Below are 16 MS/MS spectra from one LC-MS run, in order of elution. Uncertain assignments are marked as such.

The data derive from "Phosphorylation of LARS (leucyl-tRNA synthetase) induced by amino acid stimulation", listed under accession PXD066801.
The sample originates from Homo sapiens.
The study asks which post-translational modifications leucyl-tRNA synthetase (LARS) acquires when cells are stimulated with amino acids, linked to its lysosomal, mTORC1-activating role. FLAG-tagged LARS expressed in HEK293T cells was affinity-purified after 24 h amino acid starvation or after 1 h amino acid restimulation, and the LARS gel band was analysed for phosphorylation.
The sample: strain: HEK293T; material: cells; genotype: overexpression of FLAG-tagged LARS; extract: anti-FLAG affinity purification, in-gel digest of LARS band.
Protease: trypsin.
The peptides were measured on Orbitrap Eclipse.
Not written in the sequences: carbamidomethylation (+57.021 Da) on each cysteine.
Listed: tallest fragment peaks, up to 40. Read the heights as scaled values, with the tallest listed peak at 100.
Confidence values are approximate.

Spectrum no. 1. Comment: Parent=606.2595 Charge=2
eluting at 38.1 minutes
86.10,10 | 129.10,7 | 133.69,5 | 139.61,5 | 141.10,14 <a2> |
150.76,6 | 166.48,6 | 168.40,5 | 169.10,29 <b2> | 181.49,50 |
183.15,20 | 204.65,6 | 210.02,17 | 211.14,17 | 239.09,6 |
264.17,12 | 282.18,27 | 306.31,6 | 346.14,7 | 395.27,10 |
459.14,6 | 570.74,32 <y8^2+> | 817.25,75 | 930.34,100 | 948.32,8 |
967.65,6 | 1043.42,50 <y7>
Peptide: APWCSM[+15.9949]CKR [0.45]

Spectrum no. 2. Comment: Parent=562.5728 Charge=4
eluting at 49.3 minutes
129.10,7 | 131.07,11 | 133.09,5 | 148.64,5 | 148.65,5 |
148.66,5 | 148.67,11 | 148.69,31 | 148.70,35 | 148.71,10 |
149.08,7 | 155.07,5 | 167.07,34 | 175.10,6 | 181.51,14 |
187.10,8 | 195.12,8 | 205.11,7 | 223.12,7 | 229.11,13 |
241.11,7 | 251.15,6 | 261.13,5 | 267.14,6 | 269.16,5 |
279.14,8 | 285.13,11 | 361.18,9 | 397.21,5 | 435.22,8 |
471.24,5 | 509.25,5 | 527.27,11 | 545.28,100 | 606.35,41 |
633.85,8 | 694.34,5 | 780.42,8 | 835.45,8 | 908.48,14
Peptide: unknown

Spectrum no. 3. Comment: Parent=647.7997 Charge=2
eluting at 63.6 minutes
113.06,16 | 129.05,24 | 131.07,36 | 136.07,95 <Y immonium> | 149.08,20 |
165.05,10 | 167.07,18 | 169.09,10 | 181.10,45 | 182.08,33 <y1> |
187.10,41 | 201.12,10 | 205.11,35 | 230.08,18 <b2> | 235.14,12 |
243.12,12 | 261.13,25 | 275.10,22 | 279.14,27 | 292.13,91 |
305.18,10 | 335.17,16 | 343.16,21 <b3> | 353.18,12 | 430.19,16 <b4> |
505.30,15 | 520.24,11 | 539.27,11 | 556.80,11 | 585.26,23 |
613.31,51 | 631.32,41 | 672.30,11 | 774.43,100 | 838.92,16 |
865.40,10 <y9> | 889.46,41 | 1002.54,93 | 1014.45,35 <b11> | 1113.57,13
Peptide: NDLSPASSGNAVY [0.80]

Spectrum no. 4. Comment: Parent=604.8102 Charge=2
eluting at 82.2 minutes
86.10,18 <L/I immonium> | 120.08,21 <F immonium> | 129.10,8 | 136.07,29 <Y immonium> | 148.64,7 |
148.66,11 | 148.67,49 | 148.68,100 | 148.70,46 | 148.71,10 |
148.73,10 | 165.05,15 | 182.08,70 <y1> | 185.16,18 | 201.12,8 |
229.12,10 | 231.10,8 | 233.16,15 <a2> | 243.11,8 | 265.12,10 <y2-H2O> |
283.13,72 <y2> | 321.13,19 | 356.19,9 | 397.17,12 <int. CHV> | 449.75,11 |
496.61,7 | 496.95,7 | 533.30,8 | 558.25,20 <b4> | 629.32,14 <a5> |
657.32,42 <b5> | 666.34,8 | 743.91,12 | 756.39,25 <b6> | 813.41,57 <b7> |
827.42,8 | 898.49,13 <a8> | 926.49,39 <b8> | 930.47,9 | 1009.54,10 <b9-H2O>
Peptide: FICHVVGITY [0.99]
Matched intensity: 53%
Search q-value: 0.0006
Order taken from the database: F1-H4

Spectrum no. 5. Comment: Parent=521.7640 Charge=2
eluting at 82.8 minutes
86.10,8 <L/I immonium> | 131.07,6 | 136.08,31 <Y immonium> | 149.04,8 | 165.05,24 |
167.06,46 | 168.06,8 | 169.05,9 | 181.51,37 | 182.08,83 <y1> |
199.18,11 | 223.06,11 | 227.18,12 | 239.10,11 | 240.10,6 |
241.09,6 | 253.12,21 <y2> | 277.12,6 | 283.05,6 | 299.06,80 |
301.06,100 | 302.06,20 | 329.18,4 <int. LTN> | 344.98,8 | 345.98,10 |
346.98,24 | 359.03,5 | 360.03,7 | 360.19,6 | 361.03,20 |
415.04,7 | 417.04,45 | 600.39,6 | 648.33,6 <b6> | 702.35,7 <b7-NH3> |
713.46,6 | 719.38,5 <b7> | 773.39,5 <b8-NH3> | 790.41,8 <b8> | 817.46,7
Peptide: VGLTNYAAAY [0.85]
Matched intensity: 24%
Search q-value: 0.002
Order taken from the database: V1-Y6

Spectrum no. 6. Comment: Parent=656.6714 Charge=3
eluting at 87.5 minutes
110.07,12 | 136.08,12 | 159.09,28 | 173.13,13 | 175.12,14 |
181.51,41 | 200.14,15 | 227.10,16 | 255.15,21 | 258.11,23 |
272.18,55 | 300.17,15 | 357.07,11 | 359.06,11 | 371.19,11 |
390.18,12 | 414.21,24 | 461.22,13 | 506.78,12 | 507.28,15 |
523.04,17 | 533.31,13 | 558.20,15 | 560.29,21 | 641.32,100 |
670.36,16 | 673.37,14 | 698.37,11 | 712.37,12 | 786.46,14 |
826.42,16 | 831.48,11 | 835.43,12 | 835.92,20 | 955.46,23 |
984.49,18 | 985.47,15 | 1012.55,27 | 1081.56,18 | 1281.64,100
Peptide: unknown

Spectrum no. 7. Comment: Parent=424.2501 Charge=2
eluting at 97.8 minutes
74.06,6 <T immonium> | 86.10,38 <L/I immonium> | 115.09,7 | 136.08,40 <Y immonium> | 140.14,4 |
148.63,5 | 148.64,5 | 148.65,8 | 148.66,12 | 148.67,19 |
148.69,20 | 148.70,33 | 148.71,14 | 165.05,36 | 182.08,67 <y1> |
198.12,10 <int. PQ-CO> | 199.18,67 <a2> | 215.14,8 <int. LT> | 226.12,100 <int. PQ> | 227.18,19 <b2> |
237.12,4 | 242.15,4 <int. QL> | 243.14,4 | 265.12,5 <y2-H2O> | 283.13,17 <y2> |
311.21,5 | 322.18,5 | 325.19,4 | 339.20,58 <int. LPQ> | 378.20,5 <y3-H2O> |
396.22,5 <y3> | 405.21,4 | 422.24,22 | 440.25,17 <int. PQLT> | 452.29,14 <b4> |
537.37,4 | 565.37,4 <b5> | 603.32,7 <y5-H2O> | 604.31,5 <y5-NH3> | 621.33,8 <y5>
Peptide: LLPQLTY [0.95]
Matched intensity: 70%
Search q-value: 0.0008
Order taken from the database: P3-Q4

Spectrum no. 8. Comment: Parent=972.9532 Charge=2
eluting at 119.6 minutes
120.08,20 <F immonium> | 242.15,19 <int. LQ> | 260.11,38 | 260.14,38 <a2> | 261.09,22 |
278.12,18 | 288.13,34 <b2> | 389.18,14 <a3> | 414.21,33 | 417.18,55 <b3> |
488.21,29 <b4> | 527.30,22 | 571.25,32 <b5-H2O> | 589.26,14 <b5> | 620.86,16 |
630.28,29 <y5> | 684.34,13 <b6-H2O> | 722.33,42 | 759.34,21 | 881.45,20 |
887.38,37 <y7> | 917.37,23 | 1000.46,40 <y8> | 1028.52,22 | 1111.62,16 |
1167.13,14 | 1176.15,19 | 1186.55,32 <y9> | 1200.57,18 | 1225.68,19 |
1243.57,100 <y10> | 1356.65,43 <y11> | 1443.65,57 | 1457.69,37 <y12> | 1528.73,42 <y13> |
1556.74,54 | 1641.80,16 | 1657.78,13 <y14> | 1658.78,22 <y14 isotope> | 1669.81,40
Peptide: [+26.0157]-NFEATLGWLQEHACSR [0.85]
Matched intensity: 56%
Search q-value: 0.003
Order taken from the database: N1-F2, Q10-E11, H12-R16

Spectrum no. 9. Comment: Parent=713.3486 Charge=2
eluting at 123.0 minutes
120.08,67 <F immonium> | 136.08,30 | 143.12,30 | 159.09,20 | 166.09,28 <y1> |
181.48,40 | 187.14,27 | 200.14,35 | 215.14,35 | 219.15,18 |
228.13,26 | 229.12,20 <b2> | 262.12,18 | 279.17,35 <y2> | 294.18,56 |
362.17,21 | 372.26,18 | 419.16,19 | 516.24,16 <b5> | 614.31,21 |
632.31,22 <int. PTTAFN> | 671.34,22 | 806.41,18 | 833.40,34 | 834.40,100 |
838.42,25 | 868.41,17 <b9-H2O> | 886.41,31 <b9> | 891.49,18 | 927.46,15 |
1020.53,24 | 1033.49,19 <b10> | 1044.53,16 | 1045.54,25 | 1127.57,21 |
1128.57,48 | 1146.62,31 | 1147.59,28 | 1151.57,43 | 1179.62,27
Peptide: VEGTEPTTAFNLF [0.99]
Matched intensity: 22%
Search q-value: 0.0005
Order taken from the database: V1-E2, G3-E5, P6-A9

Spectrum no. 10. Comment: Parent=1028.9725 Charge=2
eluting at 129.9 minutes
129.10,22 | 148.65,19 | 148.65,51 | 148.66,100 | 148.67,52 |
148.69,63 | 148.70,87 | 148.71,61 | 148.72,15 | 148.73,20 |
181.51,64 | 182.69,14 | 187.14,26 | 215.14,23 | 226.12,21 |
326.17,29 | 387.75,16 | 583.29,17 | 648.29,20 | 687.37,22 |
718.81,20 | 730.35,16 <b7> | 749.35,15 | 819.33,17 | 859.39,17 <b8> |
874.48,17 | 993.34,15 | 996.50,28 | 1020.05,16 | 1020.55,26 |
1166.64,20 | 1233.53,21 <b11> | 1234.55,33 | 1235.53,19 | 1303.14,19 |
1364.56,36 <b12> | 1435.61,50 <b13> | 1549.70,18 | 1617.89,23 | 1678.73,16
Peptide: LKGENGMEDCVMALETLF [0.80]

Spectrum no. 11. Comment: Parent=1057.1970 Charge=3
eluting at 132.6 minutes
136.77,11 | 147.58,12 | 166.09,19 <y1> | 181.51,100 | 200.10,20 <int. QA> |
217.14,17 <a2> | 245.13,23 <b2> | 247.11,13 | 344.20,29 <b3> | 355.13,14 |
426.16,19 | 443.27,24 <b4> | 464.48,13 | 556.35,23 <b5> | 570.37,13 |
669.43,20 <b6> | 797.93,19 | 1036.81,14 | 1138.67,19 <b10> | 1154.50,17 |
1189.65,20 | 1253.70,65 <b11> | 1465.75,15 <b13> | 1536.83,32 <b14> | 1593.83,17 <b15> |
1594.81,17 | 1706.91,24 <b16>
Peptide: MLVVLLQANRDPDAGIDEAQVEQDAQALF [0.90]
Matched intensity: 55%
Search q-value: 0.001
Order taken from the database: M1-L2, Q7-R10, P12-D13, D17-L28

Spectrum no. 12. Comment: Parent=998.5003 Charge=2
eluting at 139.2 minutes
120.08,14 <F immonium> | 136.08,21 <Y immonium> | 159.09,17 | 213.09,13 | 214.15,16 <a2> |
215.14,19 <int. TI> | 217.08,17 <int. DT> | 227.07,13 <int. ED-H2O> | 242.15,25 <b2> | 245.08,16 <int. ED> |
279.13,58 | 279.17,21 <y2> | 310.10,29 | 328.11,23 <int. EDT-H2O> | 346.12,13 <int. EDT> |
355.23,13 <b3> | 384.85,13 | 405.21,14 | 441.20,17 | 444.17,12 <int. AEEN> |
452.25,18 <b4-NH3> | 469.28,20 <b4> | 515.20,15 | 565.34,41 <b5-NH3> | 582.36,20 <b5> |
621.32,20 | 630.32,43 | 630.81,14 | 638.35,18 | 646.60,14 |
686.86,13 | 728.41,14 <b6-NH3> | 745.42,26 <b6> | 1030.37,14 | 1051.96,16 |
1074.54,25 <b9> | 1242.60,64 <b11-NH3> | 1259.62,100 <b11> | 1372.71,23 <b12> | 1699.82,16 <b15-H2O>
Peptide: QILNLYAEENAIEDTIF [0.99]
Matched intensity: 64%
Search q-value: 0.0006
Order taken from the database: Q1-I2, A7-E9, N10-A11, E13-T15, I16-F17

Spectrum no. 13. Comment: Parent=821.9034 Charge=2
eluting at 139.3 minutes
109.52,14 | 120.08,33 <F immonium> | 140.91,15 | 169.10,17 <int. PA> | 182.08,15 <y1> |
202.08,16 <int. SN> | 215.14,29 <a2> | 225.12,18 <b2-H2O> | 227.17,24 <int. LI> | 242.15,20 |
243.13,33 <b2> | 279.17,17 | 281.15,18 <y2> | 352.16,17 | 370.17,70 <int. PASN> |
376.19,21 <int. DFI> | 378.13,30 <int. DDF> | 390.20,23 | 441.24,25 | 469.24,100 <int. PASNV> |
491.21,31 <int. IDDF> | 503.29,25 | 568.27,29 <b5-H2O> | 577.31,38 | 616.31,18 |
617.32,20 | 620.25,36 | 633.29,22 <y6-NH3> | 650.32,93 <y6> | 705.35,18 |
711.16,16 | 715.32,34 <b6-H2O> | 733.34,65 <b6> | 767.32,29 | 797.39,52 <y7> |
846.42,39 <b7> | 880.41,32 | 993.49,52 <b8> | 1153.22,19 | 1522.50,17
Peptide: ELIDDFIFPASNVY [0.90]
Matched intensity: 68%
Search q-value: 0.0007
Order taken from the database: E1-L2, I3-F6, P9-N12

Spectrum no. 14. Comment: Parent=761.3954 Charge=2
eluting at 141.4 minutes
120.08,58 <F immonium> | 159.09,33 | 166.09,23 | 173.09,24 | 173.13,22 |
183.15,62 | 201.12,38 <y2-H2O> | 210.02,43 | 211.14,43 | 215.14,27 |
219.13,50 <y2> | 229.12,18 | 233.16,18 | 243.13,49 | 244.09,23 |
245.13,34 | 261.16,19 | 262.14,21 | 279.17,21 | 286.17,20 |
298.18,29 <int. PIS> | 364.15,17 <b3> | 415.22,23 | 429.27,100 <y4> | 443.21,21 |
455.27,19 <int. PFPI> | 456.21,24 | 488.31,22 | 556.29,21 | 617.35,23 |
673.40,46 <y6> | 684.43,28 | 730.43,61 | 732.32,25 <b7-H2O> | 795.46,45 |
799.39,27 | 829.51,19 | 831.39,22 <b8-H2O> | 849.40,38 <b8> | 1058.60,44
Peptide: EFSVTDAVPFPISL [0.90]
Matched intensity: 34%
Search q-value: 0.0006
Order taken from the database: E1-S3, V4-V8, P9-F10, P11-I12, S13-L14

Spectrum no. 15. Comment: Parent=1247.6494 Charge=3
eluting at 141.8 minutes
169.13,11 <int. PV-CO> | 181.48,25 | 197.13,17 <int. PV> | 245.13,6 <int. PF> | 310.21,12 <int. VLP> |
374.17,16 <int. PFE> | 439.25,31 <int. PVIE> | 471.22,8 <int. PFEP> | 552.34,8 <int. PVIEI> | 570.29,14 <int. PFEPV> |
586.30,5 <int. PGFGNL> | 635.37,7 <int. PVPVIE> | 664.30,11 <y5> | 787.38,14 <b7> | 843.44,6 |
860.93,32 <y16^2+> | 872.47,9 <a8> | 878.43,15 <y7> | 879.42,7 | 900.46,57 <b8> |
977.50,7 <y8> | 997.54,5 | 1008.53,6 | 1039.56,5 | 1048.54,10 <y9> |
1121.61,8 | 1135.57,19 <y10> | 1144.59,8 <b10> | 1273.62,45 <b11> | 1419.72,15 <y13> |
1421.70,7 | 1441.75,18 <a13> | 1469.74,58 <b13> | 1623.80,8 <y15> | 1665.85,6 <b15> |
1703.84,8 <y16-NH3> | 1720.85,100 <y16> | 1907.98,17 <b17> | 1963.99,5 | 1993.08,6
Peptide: GIRDDMVLPFEPVPVIEIPGFGNLSAVTICDELK [0.90]
Matched intensity: 88%
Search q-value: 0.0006
Order taken from the database: G1-V7, P9-F10, P12-V13, P14-V15, I16-E17, G20-F21, G22-L24, T28-I29, C30-K34

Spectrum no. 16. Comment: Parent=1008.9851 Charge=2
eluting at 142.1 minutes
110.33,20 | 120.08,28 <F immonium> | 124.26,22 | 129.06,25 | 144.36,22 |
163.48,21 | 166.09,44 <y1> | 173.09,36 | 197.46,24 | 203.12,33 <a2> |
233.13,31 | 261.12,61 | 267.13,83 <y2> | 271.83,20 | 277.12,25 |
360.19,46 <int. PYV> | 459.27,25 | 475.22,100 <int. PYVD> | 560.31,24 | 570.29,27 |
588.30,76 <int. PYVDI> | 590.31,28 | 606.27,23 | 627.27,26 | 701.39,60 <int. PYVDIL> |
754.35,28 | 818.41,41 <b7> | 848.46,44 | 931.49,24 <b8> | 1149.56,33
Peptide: VMPYVDILFGNETEAATF [0.90]
Matched intensity: 49%
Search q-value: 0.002
Order taken from the database: V1-I7, F9-A16